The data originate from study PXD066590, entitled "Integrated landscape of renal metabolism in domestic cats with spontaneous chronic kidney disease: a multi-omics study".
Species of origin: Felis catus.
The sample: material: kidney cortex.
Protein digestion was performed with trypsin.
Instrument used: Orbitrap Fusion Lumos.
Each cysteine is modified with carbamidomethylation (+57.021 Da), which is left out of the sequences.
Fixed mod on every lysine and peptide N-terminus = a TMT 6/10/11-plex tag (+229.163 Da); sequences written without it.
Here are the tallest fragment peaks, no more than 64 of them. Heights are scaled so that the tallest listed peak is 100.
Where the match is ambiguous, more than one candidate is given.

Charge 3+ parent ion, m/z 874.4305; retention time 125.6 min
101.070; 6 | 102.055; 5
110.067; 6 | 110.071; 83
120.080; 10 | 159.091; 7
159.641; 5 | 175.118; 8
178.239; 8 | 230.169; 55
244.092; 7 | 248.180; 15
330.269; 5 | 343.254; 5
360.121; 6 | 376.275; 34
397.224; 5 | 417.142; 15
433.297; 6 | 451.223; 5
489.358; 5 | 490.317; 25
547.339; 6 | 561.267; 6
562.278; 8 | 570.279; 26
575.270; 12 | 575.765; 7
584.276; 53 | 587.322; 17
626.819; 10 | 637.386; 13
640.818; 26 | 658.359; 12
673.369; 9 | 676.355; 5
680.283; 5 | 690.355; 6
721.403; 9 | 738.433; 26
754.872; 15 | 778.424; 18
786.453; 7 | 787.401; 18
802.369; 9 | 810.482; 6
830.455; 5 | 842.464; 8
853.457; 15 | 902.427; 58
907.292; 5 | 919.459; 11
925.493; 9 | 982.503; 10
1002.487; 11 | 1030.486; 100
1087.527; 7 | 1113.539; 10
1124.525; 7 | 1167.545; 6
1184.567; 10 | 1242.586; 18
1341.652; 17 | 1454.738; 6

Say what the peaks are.
y1 +K at 376.28; y2 +N at 490.32; y3 +F at 637.39; y4 +T at 738.43; y5 +D at 853.46; y6 +E at 982.50; y7 +M at 1113.54; y8 +E at 1242.59; y9 +V at 1341.65; y10 +L at 1454.74; b1 +L at 343.25; b3 +DE at 587.32; b4 +A at 658.36; b5 +E at 787.40; b6 +D at 902.43; b7 +Q at 1030.49; b8 +H at 1167.55; b8²⁺ at 584.28; b9²⁺ +L at 640.82; b10²⁺ +V at 690.36; b11²⁺ +E at 754.87; y4-NH3 at 721.40; b8-H2O²⁺ at 575.27; b8-NH3²⁺ at 575.77; a7 at 1002.49; int(DQ) at 244.09; imm(Q) at 101.07; imm(E) at 102.06; imm(H) at 110.07; imm(F) at 120.08; tag ion at 230.17

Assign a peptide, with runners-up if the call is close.
LDEAEDQHLVEMEDTFNK, probability 0.99

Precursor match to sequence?
m/z (calc) = 874.4317; error = -1.4 ppm.

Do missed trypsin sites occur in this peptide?
None present.